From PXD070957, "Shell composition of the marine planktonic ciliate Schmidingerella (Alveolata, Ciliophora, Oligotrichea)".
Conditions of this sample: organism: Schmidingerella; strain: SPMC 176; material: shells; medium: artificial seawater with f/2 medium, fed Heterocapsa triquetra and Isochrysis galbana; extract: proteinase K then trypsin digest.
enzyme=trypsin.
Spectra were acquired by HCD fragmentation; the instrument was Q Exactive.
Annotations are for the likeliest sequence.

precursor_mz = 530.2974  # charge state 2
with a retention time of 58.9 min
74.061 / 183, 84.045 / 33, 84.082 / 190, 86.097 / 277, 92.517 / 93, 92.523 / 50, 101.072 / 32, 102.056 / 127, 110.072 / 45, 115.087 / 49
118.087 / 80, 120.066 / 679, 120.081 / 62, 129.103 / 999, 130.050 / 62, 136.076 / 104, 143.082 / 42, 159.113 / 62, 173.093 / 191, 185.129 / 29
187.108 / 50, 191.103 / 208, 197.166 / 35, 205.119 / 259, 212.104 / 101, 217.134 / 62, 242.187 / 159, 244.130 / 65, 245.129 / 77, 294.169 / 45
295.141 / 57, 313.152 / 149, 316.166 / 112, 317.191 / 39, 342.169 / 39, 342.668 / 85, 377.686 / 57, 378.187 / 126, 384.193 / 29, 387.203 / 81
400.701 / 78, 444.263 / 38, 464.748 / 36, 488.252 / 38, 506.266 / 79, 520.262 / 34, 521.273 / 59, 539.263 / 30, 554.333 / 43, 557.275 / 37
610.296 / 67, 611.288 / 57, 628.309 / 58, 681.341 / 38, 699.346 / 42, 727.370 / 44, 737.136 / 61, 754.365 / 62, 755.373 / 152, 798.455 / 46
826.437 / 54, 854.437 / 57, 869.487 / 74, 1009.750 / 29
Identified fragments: 120.066 (y1); 86.097 (Imm-L/I); 191.103 (y2); 173.093 (y2-18); 84.082 (Imm-K-17); 74.061 (Imm-T); 242.187 (b2); 313.152 (PNT internal); 102.056 (y1-18); 316.166 (PFA internal); 387.203 (PFAA internal); 506.266 (y5); 869.487 (b8); 244.130 (y3-18); 120.081 (Imm-F); 628.309 (PNTPFA internal); 295.141 (PNT-18 internal); 798.455 (b7); 554.333 (b5); 317.191 (b6-18(2+)); 488.252 (y5-18); 557.275 (PNTPF internal); 464.748 (y9-18(2+))
Top hit: LKPNTPFAAT - secure
PTMs: none
Chemical formula: C49H78N12O14
Theoretical neutral mass: 1058.5760 Da
Precursor mass error: +4.0 ppm
Share of listed intensity explained: 46%
Bond coverage: 5 of 9
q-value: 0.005
Observed mass: 1058.580 Da
Cleavage: one end was not made by the enzyme